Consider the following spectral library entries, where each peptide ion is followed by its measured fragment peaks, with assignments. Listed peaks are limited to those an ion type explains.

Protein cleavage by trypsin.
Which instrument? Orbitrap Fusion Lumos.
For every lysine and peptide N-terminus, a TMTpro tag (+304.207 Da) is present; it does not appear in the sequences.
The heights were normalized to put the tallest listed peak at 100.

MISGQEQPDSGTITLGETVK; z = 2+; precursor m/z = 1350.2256
305.21	19	intact tag
436.26	57	b1
451.32	69	y1
549.34	43	b2
550.39	13	y2
636.37	32	b3
651.44	29	y3
780.48	16	y4
821.45	18	b5
837.50	42	y5
950.49	33	b6
950.59	22	y6
1051.63	39	y7
1078.55	100	b7
1164.72	16	y8
1290.63	31	b9
1341.23	19	precursor-H2O(2+)
1409.83	22	y11
1621.88	49	y13
1648.81	9	b13
Confidence in the match: 99%

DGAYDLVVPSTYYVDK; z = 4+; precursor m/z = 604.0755
136.08	43	immonium Y
305.21	13	intact tag
420.24	11	b1
451.32	46	y1
477.26	10	b2
548.30	36	b3
566.35	75	y2
665.42	17	y3
711.36	14	b4
826.39	100	b5
828.48	17	y4
939.47	35	b6
1038.55	26	b7
1137.61	17	b8
Confidence in the match: 99%